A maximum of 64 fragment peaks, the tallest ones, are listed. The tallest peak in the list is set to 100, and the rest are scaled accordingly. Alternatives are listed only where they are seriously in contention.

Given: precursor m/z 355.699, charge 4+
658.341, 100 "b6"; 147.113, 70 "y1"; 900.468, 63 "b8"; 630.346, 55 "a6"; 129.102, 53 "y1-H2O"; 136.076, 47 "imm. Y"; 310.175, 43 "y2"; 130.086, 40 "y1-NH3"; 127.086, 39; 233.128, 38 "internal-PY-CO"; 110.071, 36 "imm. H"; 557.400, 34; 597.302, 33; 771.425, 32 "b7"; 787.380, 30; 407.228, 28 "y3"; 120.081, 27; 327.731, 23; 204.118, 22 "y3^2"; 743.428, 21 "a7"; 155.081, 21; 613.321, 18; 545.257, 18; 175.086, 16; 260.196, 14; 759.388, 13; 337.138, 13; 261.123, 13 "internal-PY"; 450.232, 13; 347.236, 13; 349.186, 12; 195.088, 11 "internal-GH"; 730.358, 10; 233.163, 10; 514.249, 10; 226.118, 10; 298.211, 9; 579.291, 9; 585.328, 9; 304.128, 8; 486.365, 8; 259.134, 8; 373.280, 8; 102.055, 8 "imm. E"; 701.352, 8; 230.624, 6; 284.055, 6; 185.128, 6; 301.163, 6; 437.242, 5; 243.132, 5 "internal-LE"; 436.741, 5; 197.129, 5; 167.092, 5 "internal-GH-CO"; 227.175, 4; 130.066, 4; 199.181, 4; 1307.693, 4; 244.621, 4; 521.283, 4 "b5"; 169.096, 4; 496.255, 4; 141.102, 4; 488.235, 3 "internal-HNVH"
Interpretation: LGHNVHLELPYK (0.99)
PTMs: none
Elemental formula: C66H102N18O17
Calculated mass: 1418.7670 Da
Intensity explained: 57%
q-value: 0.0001
From protein: Titin isoform X1 (ttn.1, A0AC58GHJ4)
Location: 21920-21931
Species: Danio rerio

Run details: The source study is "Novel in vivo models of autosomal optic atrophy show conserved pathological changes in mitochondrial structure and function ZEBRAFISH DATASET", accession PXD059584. Biological source: Danio rerio. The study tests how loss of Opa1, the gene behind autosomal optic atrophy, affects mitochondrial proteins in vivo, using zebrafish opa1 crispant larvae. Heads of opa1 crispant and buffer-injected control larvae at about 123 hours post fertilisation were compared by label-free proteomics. The sample: material: larval heads. Digestion of the proteins employed trypsin. Mass spectrometer: Q Exactive. Note that fragments of known charge are reported as if singly charged.